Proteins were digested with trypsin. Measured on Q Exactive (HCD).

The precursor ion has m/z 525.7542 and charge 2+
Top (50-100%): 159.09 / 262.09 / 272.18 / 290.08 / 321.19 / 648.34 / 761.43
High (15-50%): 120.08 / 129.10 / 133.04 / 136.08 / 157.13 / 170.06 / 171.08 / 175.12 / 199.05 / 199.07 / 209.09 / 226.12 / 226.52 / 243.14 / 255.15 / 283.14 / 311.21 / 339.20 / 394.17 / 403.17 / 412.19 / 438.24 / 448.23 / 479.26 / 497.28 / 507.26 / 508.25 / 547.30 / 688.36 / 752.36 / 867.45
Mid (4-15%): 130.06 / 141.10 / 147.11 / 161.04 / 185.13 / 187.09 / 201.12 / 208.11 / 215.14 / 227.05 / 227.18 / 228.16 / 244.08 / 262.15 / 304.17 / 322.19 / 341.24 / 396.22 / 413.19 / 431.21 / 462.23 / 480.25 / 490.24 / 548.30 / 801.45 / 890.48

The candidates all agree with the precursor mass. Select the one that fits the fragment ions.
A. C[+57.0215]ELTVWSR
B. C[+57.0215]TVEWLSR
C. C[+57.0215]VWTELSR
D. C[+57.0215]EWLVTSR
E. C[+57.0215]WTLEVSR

Option A. Matched b and y ions by option: 9 for A, 4 for B, 3 for C, 5 for D and 3 for E.

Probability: 99%
Peak annotations: [(175.12, "y1+"), (262.15, "y2+"), (448.23, "y3+"), (547.30, "y4+"), (648.34, "y5+"), (761.43, "y6+"), (890.48, "y7+"), (290.08, "b2+"), (403.17, "b3+"), (431.21, "y3-NH3+"), (133.04, "a1+"), (262.09, "a2+"), (159.09, "immonium W")]